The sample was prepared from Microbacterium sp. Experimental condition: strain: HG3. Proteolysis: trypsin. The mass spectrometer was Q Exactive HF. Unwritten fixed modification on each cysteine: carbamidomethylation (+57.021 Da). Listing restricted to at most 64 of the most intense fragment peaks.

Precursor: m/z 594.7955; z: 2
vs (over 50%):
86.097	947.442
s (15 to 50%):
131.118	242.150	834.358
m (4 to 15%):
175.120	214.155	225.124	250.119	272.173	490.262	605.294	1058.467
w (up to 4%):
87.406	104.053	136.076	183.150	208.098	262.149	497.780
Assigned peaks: 175.120 y1 | 262.149 y2 | 490.262 y4 | 605.294 y5 | 834.358 y7 | 947.442 y8 | 242.150 b2 | 1058.467 y9-NH3 | 225.124 b2-NH3 | 214.155 a2 | 86.097 immonium L/I
Interpretation: IQLNDDEVSR
Probability correct: 99%
Runners-up: none in contention
Theoretical neutral mass: 1187.5782 Da | Mass error: -1.5 ppm | Intensity explained: 82% | Backbone bonds with an ion: 6 of 9 | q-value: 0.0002 | Protein: Asp-tRNA(Asn)/Glu-tRNA(Gln) amidotransferase subunit GatC (gatC, A0ACD4B1B5) | Precursor neutral mass: 1187.576 Da | Order taken from the database: I1-Q2, N4-D5, E7-V8